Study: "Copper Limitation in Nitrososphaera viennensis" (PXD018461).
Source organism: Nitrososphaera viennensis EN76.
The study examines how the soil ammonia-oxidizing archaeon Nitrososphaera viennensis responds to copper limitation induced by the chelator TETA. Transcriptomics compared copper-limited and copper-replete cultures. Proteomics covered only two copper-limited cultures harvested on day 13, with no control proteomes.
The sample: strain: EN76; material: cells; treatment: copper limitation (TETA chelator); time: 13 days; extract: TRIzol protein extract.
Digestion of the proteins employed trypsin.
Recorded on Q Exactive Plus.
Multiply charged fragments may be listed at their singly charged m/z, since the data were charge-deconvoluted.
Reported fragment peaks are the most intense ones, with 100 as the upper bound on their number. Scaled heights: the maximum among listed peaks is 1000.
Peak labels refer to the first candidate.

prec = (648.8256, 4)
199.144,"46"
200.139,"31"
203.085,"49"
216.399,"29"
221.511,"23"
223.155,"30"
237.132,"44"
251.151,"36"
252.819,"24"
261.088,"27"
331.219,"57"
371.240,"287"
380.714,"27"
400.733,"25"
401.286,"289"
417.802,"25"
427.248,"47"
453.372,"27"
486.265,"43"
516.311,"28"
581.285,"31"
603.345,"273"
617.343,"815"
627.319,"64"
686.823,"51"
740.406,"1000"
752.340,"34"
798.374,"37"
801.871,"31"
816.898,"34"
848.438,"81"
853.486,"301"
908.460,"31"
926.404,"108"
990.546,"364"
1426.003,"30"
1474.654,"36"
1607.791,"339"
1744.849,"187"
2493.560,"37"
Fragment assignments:
  200.139 b2
  203.085 AM internal
  223.155 HI-CO internal
  237.132 VH internal
  251.151 HI internal
  261.088 ME internal
  401.286 y3
  427.248 y7^2+
  516.311 y4
  603.345 y5
  686.823 b13^2+
  740.406 y6
  752.340 b14^2+
  801.871 b15^2+
  848.438 b8
  853.486 y7
  990.546 y8
  1607.791 y14
  1744.849 y15
ID: KAMELGFAHGDTNMVHIHSDILR
Probability: 99%
Mods: none
Molecular formula: C112H178N34O33S2
Precursor error: -0.2 ppm
Share of listed intensity explained: 64%
Neutral mass: 2591.273 Da
Order not fixed by the main ion series: K1-A2, M3-A8, G10-N13, I21-R23